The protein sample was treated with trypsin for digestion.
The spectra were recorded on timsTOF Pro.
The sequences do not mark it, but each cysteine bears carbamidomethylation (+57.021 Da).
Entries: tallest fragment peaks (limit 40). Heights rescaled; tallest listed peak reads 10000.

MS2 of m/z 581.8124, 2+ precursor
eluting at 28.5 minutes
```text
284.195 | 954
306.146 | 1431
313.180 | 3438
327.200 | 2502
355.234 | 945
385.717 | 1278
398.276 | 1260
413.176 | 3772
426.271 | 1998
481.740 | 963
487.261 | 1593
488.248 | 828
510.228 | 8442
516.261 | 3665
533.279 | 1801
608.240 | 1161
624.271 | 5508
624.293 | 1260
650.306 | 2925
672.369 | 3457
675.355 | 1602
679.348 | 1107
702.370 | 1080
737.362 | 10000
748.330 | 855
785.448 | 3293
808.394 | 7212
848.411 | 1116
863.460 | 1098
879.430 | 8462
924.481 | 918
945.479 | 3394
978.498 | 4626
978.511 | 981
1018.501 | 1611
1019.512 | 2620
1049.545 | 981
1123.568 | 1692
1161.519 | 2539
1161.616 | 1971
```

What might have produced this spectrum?
1) LAVAALNPHAGE, 0.99

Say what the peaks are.
413.18 y4+
510.23 y5+ +P
624.27 y6+ +N
737.36 y7+ +L
808.39 y8+ +A
879.43 y9+ +A
978.50 y10+ +V
1049.55 y11+ +A
284.20 b3+ +LAV
355.23 b4+ +A
426.27 b5+ +A
516.26 y11-H2O++
398.28 a5+

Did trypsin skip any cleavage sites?
No missed sites.

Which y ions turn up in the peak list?
y4, y5, y6, y7, y8, y9, y10 and y11.

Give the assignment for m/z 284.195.
The peak at m/z 284.195 belongs to b3+, i.e. the first 3 residues (LAV), charge 1+.